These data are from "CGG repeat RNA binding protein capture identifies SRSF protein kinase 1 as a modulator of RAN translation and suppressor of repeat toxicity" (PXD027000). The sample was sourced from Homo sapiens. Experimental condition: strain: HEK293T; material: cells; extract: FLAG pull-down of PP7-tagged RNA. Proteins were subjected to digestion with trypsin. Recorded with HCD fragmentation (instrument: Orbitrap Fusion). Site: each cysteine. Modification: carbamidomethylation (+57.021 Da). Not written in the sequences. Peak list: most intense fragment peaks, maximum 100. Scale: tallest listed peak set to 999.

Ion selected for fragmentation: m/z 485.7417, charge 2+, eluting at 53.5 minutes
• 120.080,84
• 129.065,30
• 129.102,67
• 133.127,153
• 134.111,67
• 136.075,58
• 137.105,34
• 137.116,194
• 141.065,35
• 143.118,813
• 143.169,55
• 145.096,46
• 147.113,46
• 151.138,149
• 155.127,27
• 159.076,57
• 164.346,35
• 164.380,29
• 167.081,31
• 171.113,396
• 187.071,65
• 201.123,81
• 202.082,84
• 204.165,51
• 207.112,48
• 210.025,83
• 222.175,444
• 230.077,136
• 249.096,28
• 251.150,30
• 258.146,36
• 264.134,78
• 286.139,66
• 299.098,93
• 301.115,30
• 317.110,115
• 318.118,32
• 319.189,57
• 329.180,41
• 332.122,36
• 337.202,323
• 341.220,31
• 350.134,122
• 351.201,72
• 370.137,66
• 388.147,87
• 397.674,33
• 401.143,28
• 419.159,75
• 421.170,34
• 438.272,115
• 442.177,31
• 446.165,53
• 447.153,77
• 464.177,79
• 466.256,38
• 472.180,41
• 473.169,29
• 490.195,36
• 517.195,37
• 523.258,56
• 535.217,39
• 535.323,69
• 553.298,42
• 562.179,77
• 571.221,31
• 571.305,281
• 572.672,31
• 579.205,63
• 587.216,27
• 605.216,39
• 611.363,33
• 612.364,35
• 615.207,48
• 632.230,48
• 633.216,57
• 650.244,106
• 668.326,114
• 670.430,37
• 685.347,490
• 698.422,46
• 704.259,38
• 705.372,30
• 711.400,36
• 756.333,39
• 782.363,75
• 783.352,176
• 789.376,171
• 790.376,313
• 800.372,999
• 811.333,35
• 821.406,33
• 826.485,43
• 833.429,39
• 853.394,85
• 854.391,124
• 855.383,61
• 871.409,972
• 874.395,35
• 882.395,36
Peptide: VADNSFDAK[Label:2H(4)], probability 0.99
Mods: a SILAC label on K9; Chemical formula: C41H59[2H]4N11O16; Cleavages seen: 7 of 8; Observed mass: 969.469 Da; Stretches of unproven order: S5-F6
Matched peaks: 120.080 [F immonium], 133.127 [y1-H2O], 134.111 [y1-NH3], 143.118 [a2], 151.138 [y1], 159.076 [AD-CO internal], 171.113 [b2], 187.071 [AD internal], 202.082 [NS internal], 204.165 [y2-H2O], 222.175 [y2], 230.077 [DN internal], 258.146 [a3], 286.139 [b3], 299.098 [DNS-H2O internal], 301.115 [ADN internal], 317.110 [DNS internal], 319.189 [y3-H2O], 332.122 [SFD-H2O internal], 337.202 [y3], 350.134 [SFD internal], 388.147 [ADNS internal], 421.170 [SFDA internal], 464.177 [DNSF internal], 466.256 [y4-H2O], 571.305 [y5], 685.347 [y6], 782.363 [y7-H2O], 783.352 [y7-NH3], 800.372 [y7], 853.394 [y8-H2O], 854.391 [y8-NH3], 871.409 [y8]